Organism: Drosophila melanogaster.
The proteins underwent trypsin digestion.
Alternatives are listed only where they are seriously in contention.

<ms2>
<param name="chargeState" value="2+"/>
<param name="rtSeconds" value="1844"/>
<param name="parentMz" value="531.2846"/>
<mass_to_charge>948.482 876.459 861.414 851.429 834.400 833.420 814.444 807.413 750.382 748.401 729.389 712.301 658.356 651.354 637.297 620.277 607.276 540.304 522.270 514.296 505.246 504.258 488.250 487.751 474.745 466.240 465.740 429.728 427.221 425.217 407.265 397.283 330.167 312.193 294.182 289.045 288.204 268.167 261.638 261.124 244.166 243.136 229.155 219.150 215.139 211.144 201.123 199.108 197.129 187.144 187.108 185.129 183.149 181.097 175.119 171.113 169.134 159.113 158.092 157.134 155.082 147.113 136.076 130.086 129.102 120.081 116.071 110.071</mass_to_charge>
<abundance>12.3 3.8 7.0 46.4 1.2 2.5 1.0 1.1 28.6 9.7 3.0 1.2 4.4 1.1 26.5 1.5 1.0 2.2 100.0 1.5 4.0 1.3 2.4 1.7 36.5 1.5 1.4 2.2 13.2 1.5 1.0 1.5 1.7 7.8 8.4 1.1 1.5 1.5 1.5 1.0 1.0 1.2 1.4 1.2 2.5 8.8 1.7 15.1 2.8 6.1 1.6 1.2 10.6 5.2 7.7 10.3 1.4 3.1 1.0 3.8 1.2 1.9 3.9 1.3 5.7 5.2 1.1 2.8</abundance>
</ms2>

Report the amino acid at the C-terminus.
Arginine, i.e. R.

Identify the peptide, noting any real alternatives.
1. LPTIDPYSR - 99%

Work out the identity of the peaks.
y1 = 175.119; y3 = 425.217; y4 = 522.270; y4++ = 261.638; y5 = 637.297; y6 = 750.382; y7 = 851.429; y8 = 948.482; y8++ = 474.745; b2 = 211.144; b3 = 312.193; b5 = 540.304; y1-NH3 = 158.092; y4-H2O = 504.258; y4-NH3 = 505.246; y7-H2O = 833.420; y7-NH3 = 834.400; y8-H2O++ = 465.740; b3-H2O = 294.182; b4-H2O = 407.265; a2 = 183.149; int PT-CO = 171.113; int PT-H2O = 181.097; int TI-CO = 187.144; int TI-H2O = 197.129; int PT = 199.108; int TI = 215.139; int PY = 261.124; int TID = 330.167; int PTID = 427.221; imm(Y) = 136.076; y8-H2O++ M+1 = 466.240

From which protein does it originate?
Nucleolar GTP-binding protein 1 (Non1, Q9V411), residues 161 to 169; the same sequence is also encoded elsewhere (other genes: 1).

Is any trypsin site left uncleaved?
None present.

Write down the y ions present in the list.
y1, y3, y4, y5, y6, y7 and y8.

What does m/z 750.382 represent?
It is y6 at m/z 750.382: the last 6 residues (IDPYSR), charge 1+.